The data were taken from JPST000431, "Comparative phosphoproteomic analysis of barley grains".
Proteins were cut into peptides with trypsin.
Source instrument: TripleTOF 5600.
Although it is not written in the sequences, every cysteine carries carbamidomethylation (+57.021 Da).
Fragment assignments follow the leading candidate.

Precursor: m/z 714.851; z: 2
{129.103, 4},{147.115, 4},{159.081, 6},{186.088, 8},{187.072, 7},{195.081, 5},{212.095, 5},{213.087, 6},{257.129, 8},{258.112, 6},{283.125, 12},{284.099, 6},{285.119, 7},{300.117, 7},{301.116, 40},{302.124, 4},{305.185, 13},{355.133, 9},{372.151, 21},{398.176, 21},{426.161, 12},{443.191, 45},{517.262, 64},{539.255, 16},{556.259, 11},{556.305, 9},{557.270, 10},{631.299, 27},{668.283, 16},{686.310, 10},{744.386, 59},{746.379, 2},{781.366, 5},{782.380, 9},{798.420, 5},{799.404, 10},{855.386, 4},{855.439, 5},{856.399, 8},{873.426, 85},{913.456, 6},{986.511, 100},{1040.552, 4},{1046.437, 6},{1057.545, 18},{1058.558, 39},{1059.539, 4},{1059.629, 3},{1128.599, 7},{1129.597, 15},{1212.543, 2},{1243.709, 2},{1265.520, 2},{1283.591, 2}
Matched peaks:
- 986.51: y9
- 873.43: y8
- 517.26: y5
- 744.39: y7
- 443.19: b5
- 301.12: b3
- 631.30: y6
- 372.15: b4
- 1057.55: y10
- 668.28: b7-NH3
- 539.26: b6-NH3
- 305.19: y3
- 426.16: b5-NH3
- 856.40: y8-NH3
- 186.09: int(AN)
- 1128.60: y11
- 187.07: b2
- 300.12: int(PDS)
- 213.09: int(PD)
- 781.37: b8-NH3
- 147.12: y1
- 129.10: y1-H2O
Rank 1: DANAALEINPDSAK
ID confidence: high, 99%
Modified residues: none
Chemical formula: C59H97N17O24
Monoisotopic mass: 1427.6892 Da
Intensity explained: 70%
Backbone bonds with an ion: 10 of 13
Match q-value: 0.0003
Precursor neutral mass: 1427.687 Da